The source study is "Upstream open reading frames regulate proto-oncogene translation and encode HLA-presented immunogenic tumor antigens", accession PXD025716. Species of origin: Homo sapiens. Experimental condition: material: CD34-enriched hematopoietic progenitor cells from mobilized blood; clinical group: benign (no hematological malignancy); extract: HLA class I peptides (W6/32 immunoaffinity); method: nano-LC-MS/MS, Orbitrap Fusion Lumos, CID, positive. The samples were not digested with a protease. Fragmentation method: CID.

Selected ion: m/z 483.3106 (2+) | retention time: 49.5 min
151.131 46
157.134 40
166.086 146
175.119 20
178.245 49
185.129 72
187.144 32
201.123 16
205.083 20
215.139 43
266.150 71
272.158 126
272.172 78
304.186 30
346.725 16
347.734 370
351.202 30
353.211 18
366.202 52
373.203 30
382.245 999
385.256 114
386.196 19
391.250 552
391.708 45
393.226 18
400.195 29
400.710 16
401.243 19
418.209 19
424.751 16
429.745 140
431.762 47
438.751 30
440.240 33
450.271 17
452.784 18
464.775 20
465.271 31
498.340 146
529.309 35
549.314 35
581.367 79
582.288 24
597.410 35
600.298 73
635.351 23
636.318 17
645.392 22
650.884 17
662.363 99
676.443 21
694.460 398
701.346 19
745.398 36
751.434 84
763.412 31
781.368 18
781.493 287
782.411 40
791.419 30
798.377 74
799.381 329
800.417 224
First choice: TPVVALLPR
Estimated confidence: 0.60
Observed mass: 964.607 Da
Interpreted peaks:
498.340: y4
385.256: y3
581.367: b6
272.172: y2
676.443: b7-H2O
175.119: y1
450.271: b5-H2O
Apparently also in the isolation window: SPQSTVTVF, 2+, precursor 483.25. Ions: y1 166.086, y3 366.202, y4 465.271, b6 600.298, b7 701.346, b8 800.417